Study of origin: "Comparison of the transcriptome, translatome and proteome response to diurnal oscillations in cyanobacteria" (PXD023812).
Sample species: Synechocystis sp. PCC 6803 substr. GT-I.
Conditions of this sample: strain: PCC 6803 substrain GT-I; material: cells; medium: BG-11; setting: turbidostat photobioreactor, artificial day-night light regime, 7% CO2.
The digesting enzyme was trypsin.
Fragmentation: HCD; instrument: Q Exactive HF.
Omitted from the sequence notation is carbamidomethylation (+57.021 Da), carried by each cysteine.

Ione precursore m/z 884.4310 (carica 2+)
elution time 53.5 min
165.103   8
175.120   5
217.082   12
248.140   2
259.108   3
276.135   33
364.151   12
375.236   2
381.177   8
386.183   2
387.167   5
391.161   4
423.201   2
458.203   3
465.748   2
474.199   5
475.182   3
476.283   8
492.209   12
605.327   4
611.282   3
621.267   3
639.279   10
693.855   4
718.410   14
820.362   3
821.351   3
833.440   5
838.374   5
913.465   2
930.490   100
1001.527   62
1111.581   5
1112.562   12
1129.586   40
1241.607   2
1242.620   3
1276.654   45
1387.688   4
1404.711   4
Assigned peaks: 930.490 is y(8), 1001.527 is y(9), 1276.654 is y(11), 1129.586 is y(10), 276.135 is int. FQ, 718.410 is y(6), 492.209 is b(4), 364.151 is b(3), 217.082 is b(2), 1112.562 is y(10)-NH3, 639.279 is b(5), 476.283 is y(4), 1111.581 is y(10)-H2O, 175.120 is y(1), 838.374 is b(7), 474.199 is b(4)-H2O, 833.440 is y(7), 391.161 is int. DFQ, 1404.711 is y(12), 1387.688 is y(12)-NH3, 605.327 is y(5), 693.855 is y(12)-H2O^2, 611.282 is a(5), 821.351 is b(7)-NH3, 621.267 is b(5)-H2O, 475.182 is b(4)-NH3, 820.362 is b(7)-H2O, 465.748 is y(8)^2, 248.140 is int. FQ-CO, 913.465 is y(8)-NH3, 423.201 is int. FQF, 375.236 is y(3)
Suggested sequence: TDFQFQAPDLETSLR
Reliability: 99%
Could also be: nothing close
Mods: none | Chemical formula: C78H118N20O27 | Monoisotopic mass: 1766.8475 Da | Error: -0.0 ppm | Explained intensity: 93% | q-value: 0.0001 | From protein: Epimerase family protein slr1223 (slr1223, P73467) | Observed mass: 1766.847 Da | Residues the ladder does not order: T1-D2, S13-L14